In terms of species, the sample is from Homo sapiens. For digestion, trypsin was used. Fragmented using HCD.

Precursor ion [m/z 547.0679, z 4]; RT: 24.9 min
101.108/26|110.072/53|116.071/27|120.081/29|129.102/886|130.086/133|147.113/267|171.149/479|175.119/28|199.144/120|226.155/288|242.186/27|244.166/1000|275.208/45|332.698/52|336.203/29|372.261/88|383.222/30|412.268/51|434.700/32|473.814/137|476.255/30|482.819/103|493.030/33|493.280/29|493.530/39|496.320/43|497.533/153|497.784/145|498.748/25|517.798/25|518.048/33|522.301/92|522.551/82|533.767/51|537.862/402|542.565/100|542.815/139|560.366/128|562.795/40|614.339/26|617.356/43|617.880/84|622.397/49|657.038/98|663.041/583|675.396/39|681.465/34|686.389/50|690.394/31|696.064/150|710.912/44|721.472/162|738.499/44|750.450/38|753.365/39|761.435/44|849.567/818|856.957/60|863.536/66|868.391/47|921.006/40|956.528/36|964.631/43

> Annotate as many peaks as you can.
101.108 imm. K, 110.072 imm. H, 120.081 imm. F, 129.102 y1-H2O, 130.086 y1-NH3, 147.113 y1, 171.149 a2, 199.144 b2, 275.208 y2, 332.698 b6²⁺, 336.203 b3, 383.222 b7²⁺, 476.255 b9²⁺, 496.320 y8²⁺, 497.533 y17⁴⁺, 497.784 y17⁴⁺+i, 522.301 y18⁴⁺, 522.551 y18⁴⁺+i, 533.767 b10²⁺, 542.565 precursor-H2O⁴⁺, 542.815 precursor-NH3⁴⁺, 560.366 y9²⁺, 617.356 y16³⁺, 617.880 y10²⁺, 622.397 y5, 663.041 y17³⁺, 675.396 y11²⁺, 696.064 y18³⁺, 710.912 y12²⁺, 750.450 y6, 761.435 y13²⁺, 863.536 y7

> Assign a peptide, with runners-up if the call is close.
{"VVHRTATADDKKLQFSLKK": "99%"}